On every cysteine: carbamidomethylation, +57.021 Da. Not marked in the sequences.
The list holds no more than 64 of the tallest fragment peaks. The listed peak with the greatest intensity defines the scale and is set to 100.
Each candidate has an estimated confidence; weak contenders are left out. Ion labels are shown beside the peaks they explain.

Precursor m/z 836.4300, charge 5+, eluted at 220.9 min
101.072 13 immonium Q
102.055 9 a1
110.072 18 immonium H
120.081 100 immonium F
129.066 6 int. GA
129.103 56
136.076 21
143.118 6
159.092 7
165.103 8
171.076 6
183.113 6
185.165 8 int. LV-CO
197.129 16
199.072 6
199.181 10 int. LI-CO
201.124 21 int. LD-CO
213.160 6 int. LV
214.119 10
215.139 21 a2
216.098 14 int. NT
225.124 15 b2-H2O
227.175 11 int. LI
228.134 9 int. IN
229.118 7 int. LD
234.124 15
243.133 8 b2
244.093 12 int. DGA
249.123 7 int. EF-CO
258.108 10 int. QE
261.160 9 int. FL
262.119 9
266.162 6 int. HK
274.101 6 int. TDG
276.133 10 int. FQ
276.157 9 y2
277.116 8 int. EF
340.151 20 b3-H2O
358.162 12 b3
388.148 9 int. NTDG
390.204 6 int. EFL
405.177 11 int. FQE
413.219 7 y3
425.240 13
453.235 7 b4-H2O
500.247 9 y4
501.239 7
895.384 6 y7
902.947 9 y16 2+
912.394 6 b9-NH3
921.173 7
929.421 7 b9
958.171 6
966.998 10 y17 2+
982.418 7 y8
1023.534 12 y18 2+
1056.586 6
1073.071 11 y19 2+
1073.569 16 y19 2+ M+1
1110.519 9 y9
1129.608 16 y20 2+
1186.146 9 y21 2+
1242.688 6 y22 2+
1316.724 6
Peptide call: ELDINTDGAVN(deam)FQEFLILVIKMGVAAHKKSHEESHKE, probability 35%; alternatively ELDINTDGAVNFQ(deam)EFLILVIKMGVAAHKKSHEESHKE, probability 30%; alternatively ELDIN(deam)TDGAVNFQEFLILVIKMGVAAHKKSHEESHKE, probability 15%; alternatively ELDINTDGAVNFQEFLILVIKMGVAAHKKSHEESHKE picked at isotope +1, probability 10%
Protein's organism: Homo sapiens
Measured neutral mass: 4177.114 Da

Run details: organism=Homo sapiens. Sample conditions: material: peripheral blood mononuclear cells; treatment: inflammatory stimulation; extract: cytoplasmic protein fraction; method: Q Exactive, shotgun LC-MS/MS. Fragmented using HCD.